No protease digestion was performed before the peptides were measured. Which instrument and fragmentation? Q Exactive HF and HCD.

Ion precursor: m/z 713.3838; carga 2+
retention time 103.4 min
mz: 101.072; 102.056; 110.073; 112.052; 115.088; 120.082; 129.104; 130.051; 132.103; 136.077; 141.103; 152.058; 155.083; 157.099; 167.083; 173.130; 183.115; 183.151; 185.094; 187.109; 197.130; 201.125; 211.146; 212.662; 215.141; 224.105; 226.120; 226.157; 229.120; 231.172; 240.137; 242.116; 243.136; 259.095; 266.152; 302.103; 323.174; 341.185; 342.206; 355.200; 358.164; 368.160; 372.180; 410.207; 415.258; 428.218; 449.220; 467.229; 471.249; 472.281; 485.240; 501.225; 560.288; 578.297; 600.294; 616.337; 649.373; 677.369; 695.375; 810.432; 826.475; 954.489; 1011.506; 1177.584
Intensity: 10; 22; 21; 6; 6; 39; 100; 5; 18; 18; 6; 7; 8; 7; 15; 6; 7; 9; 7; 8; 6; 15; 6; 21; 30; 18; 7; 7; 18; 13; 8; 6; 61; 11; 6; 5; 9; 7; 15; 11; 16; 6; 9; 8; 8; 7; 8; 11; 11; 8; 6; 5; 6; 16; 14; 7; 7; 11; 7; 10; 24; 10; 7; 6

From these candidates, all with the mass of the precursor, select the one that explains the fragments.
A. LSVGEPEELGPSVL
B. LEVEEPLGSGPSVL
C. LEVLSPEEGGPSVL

Best fit: B
For the b and y ions, the match counts are 7 for A, 13 for B and 8 for C.

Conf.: secure
Peak labels: {"y1 +L": 132.103, "y2 +V": 231.172, "y4 +PS": 415.258, "y5 +G": 472.281, "y7 +GS": 616.337, "y9 +PL": 826.475, "b2 +LE": 243.136, "b3 +V": 342.206, "b4 +E": 471.249, "b5 +E": 600.294, "b7 +PL": 810.432, "b9 +GS": 954.489, "b10 +G": 1011.506, "b12-H2O": 1177.584, "a2": 215.141, "int SGP-H2O": 224.105, "int SGP": 242.116, "int GPSV": 341.185, "int PLGS": 355.200, "int EVE": 358.164, "Imm-E": 102.056}